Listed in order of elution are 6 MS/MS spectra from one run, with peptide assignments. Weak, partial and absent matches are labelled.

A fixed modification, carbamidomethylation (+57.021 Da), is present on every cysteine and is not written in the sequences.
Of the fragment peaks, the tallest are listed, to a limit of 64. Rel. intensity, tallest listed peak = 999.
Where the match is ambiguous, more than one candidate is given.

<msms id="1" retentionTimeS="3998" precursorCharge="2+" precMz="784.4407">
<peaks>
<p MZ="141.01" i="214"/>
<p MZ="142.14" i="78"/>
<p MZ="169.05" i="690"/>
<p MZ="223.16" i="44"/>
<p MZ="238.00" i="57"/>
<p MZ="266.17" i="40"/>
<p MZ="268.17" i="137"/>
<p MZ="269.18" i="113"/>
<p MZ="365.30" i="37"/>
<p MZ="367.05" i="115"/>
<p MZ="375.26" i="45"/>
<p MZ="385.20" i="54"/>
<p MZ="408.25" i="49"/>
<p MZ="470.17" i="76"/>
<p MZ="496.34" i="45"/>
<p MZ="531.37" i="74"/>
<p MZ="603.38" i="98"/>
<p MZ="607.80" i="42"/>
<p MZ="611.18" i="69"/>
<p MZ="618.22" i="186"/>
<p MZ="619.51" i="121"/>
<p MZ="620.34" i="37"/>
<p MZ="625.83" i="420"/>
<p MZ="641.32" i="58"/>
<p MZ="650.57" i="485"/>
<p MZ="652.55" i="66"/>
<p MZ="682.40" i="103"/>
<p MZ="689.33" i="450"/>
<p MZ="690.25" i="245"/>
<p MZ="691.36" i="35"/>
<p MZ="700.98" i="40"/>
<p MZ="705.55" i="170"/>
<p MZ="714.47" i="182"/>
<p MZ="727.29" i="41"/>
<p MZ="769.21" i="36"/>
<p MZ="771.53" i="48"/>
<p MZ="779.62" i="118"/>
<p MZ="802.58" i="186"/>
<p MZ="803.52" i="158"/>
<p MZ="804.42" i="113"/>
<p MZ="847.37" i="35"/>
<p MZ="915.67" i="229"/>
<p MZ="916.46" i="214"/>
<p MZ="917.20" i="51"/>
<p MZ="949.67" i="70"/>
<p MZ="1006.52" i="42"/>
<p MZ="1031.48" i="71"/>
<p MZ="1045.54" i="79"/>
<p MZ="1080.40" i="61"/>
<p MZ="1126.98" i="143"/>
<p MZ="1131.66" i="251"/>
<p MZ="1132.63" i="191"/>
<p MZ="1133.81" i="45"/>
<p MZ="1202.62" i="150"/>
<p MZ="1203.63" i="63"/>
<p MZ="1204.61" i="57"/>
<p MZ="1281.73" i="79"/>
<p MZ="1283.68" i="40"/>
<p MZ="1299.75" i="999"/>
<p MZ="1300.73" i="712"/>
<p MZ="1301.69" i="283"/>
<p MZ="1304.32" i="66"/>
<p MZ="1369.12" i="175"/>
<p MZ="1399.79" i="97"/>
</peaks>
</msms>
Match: no reliable match

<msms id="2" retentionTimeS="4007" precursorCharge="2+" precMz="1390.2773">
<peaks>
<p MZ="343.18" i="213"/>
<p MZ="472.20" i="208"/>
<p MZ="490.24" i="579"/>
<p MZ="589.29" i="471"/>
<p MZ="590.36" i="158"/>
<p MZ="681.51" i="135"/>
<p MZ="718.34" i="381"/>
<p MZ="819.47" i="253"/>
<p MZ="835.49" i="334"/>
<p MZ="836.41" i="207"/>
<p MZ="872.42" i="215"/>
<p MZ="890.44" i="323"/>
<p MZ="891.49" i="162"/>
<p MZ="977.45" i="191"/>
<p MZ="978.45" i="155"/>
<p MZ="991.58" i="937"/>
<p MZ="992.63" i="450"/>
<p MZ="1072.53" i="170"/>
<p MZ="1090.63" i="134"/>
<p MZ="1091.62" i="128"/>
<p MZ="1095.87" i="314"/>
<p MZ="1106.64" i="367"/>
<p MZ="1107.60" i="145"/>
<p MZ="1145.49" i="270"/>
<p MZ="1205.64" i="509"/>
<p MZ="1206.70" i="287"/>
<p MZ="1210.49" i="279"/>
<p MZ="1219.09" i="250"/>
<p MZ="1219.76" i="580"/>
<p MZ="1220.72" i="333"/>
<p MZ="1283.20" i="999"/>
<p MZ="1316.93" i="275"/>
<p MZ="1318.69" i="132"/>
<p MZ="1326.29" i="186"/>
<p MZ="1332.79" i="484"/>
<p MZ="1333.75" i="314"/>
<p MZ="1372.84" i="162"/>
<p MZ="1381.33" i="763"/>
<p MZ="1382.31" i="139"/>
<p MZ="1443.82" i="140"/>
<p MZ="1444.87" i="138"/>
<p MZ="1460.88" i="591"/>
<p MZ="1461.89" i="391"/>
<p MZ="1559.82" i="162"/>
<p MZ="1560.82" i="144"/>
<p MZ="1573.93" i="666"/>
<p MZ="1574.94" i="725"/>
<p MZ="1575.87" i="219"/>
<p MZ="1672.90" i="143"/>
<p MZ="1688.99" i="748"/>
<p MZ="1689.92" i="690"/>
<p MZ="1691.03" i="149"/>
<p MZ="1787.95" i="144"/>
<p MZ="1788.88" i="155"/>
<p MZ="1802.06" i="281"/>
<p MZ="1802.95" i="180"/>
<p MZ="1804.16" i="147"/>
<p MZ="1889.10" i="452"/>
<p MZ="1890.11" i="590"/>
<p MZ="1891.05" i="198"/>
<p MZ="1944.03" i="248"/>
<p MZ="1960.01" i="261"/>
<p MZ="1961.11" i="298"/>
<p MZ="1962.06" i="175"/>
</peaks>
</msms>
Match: VDKFVETASIDIQIIDRPGPPQIVK with an M+1 precursor
Certainty: secure, 98%
PTMs: none; From protein: Myosin-binding protein C, slow-type (MYBPC1, Q00872); Residues the ladder does not order: V1-D2, P18-G19, P20-V24
Fragment matches:
343.18 b3
472.20 b4-H2O
490.24 b4
589.29 b5
590.36 b5 isotope
681.51 y6
718.34 b6
819.47 b7
835.49 y8
836.41 y8 isotope
872.42 b8-H2O
890.44 b8
891.49 b8 isotope
977.45 b9
991.58 y9
992.63 y9 isotope
1072.53 b10-H2O
1090.63 b10
1095.87 y20++
1106.64 y10
1107.60 y10 isotope
1205.64 b11
1206.70 b11 isotope
1219.76 y11
1220.72 y11 isotope
1283.20 y23++
1316.93 b24++
1318.69 b12
1332.79 y12
1333.75 y12 isotope
1443.82 y13-NH3
1444.87 y13-NH3 isotope
1460.88 y13
1461.89 y13 isotope
1559.82 b14
1560.82 b14 isotope
1573.93 y14
1574.94 y14 isotope
1672.90 b15
1688.99 y15
1689.92 y15 isotope
1787.95 b16
1788.88 b16 isotope
1802.06 y16
1802.95 y16 isotope
1889.10 y17
1890.11 y17 isotope
1944.03 b17
1960.01 y18
1961.11 y18 isotope

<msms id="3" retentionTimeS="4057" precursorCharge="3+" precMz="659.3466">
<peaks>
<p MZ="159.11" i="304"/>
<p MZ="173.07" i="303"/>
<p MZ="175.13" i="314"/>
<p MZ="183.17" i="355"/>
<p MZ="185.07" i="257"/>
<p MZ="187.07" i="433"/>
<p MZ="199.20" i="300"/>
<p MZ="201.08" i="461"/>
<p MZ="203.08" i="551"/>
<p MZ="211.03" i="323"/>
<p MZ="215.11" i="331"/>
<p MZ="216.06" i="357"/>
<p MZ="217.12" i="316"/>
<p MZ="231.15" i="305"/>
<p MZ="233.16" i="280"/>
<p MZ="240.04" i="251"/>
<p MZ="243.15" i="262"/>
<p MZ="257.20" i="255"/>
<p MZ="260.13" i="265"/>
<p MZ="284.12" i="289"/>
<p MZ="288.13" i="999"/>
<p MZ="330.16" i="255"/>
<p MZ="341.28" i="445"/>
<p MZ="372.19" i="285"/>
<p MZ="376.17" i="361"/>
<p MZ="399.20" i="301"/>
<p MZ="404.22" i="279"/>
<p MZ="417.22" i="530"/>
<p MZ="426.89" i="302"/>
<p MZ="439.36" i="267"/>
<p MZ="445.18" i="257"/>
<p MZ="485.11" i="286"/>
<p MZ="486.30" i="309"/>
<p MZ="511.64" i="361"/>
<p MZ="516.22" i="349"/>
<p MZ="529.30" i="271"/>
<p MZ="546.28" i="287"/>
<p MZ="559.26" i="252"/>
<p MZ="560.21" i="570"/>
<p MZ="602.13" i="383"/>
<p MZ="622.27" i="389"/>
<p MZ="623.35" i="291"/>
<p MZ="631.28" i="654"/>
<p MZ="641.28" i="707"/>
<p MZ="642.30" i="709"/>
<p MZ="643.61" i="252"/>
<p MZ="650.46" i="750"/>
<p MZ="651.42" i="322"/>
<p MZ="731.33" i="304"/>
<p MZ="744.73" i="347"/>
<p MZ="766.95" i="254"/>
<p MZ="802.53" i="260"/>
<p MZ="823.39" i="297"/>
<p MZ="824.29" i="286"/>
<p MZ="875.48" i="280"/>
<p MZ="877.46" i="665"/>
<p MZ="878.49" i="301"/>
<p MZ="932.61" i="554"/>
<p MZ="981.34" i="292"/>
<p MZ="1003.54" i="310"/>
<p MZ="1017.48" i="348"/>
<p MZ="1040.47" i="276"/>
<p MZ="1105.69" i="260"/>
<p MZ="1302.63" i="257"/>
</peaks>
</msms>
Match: VMVGDLEDINEMIIKQK with an M+1 precursor
Certainty: favoured, 75%
Fragment matches:
203.08 a2
231.15 b2
257.20 y2-H2O
330.16 b3
445.18 y7++
516.22 y4
559.26 y9++
823.39 y14++
1003.54 y8

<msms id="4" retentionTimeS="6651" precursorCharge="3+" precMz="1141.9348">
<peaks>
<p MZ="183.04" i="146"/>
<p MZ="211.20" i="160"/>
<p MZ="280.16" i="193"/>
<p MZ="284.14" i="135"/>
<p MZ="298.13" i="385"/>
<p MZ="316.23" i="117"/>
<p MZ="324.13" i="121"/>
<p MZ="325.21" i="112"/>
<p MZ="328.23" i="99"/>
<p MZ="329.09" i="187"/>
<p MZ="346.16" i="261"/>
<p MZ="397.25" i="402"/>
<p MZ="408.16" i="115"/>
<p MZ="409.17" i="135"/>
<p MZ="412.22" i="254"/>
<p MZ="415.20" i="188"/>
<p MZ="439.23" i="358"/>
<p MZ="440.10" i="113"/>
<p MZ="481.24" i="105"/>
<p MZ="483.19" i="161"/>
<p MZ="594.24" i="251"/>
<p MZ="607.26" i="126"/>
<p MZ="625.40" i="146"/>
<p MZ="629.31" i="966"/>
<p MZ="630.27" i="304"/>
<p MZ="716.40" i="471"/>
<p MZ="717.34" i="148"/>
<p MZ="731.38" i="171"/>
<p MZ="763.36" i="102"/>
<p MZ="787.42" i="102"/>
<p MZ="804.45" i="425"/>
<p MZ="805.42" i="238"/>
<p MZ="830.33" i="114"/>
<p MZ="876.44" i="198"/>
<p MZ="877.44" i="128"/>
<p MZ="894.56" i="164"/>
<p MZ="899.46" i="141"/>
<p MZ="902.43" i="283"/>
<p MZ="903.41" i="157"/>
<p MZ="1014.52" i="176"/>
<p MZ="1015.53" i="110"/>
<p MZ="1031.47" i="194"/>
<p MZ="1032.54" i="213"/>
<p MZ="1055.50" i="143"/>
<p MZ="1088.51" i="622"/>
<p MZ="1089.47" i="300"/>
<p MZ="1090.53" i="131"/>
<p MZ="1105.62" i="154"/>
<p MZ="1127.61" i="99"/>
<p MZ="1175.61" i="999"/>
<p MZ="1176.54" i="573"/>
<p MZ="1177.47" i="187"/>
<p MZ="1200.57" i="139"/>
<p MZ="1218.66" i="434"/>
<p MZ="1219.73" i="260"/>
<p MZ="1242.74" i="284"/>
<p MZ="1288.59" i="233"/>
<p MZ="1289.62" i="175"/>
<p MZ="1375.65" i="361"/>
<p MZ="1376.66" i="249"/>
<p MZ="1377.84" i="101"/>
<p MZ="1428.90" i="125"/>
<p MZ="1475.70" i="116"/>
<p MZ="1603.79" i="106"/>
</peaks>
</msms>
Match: ITTVPLPTAPNIPIIDYEVSISGEWSPWQAK with an M+1 precursor
Certainty: probable, 90%
PTMs: none; From protein: Cytoplasmic dynein 1 heavy chain 1 (DYNC1H1, Q14204); Residues the ladder does not order: I1-T3, P5-L6, P7-A9, P10-N11, P13-I14, I15-Y17, E18-V19, P27-W28, Q29-K31
Fragment matches:
298.13 b3-H2O
316.23 b3
328.23 y3-H2O
329.09 y3-NH3
346.16 y3
397.25 b4-H2O
415.20 b4
607.26 b6-H2O
625.40 b6
629.31 y5
630.27 y5 isotope
716.40 y6
717.34 y6 isotope
876.44 b9-H2O
877.44 b9-H2O isotope
894.56 b9
902.43 y7
903.41 y7 isotope
1014.52 y8-NH3
1015.53 y8-NH3 isotope
1031.47 y8
1088.51 y9
1089.47 y9 isotope
1105.62 b11
1175.61 y10
1176.54 y10 isotope
1218.66 b12
1219.73 b12 isotope
1288.59 y11
1289.62 y11 isotope
1375.65 y12
1376.66 y12 isotope
1428.90 b14
1603.79 y14

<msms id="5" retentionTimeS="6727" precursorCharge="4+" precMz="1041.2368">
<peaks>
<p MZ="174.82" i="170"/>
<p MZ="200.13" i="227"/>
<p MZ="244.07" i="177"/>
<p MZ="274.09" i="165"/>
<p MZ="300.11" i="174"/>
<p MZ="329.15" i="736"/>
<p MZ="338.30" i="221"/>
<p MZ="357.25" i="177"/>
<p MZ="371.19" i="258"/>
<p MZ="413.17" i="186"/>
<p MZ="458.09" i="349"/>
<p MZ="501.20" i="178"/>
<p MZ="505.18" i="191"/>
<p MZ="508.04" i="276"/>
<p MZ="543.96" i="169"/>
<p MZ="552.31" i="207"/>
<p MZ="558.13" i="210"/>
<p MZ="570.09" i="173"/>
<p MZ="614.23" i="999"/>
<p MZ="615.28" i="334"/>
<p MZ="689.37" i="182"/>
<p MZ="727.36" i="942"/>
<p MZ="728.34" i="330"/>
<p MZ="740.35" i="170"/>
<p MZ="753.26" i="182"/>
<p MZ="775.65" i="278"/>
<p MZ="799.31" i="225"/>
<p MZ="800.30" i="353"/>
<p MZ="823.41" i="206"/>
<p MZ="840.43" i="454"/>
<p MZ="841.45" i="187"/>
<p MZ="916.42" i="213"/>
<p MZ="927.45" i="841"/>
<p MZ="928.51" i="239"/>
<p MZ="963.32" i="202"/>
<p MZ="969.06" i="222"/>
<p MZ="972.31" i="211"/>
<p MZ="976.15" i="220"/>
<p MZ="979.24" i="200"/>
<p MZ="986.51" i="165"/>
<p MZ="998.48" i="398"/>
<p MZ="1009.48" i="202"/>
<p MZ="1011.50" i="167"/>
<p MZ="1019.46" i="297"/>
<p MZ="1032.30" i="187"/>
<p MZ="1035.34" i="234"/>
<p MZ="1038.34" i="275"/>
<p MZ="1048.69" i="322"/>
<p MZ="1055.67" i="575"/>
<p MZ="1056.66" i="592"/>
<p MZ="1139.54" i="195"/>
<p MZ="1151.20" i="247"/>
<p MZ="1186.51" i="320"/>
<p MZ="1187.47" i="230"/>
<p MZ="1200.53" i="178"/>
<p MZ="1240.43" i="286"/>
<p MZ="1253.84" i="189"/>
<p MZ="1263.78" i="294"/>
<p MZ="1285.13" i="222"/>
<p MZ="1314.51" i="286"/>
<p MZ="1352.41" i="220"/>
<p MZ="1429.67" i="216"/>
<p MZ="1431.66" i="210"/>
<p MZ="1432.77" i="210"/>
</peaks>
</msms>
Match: EAVAQAMVLEMFREEDYYNDDVLDQMGASILGVEGPR with an M+1 precursor
Certainty: favoured, 80%
Next best: EAVAQAMVLEMFREEDYYN(+0.98)DDVLDQMGASILGVEGPR (outside chance, 10%)
The 1 Da shift has two readings: isotope or deamidation.
From protein: NLR family member X1 (NLRX1, Q86UT6)
Fragment matches, assuming the first:
300.11 b3
329.15 y3
371.19 b4
458.09 y4
570.09 b6
614.23 y6
615.28 y6 isotope
727.36 y7
728.34 y7 isotope
800.30 b8
823.41 y8-NH3
840.43 y8
841.45 y8 isotope
927.45 y9
928.51 y9 isotope
998.48 y10
1055.67 y11
1186.51 y12
1187.47 y12 isotope
1314.51 y13
1429.67 y14

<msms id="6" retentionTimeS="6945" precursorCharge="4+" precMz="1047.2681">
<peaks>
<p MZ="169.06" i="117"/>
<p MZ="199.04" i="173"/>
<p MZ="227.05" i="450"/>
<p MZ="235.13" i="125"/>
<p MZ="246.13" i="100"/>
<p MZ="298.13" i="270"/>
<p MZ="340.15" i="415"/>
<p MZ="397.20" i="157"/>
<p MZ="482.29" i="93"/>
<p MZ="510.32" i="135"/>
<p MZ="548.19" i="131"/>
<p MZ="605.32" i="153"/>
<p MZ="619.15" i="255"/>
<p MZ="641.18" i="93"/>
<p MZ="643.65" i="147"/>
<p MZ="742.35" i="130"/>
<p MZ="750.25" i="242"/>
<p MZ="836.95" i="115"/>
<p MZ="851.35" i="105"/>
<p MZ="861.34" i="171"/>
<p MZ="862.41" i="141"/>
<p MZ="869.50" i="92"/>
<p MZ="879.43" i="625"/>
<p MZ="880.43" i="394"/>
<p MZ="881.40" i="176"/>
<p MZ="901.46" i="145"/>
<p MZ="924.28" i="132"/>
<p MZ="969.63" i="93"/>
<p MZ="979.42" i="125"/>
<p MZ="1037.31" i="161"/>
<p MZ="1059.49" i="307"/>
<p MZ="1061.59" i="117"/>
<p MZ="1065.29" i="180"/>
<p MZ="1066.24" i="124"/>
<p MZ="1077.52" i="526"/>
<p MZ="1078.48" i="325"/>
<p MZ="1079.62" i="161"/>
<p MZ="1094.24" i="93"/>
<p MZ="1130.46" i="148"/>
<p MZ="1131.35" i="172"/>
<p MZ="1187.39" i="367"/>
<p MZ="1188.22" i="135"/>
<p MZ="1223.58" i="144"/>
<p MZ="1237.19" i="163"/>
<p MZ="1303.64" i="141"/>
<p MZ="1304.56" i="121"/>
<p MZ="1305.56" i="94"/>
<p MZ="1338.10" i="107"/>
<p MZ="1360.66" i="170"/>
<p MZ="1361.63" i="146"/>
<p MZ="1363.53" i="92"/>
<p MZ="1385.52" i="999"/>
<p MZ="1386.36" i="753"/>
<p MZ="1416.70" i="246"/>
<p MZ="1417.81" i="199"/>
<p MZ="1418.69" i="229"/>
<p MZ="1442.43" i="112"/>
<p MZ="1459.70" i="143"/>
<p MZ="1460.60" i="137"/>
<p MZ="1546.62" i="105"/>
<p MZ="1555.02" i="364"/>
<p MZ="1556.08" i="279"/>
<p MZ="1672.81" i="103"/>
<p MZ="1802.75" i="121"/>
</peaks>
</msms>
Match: HPAELAMEPTPELPAEVLMVEVENVVHEDFQVTEEVK with an M+1 precursor
Certainty: probable, 90%
PTMs: none; From protein: Lon protease homolog, mitochondrial (LONP1, P36776); Residues the ladder does not order: H1-P2, A3-M7, P9-T10, P11-E12, P14-V17, V20-V22, N24-V25, E28-D29, F30-V32, T33-E35, V36-K37
Fragment matches:
235.13 b2
246.13 y2
548.19 b5 or y9++
605.32 y5
750.25 b7
836.95 y14++
861.34 b8-H2O
879.43 b8
880.43 b8 isotope
901.46 y15++
979.42 y8
1059.49 b10-H2O
1065.29 y18++
1077.52 b10
1078.48 b10 isotope
1130.46 y19++
1187.39 y20++
1223.58 y10
1303.64 b12
1304.56 b12 isotope
1360.66 y11
1361.63 y11 isotope
1363.53 b25++
1385.52 y24++
1416.70 b13
1417.81 b13 isotope
1459.70 y12
1460.60 y12 isotope
1555.02 y27++
1672.81 y14

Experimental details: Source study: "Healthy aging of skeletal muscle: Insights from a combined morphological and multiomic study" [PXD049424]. Sample source (organism): Homo sapiens. Sample conditions: material: skeletal muscle biopsy; clinical group: healthy (no neuromuscular disorder); extract: whole tissue protein lysate, tryptic digest. Digestion: trypsin. MS2 spectra: HCD, acquired on Orbitrap Fusion Lumos. Fragment tolerance: 0.5 m/z.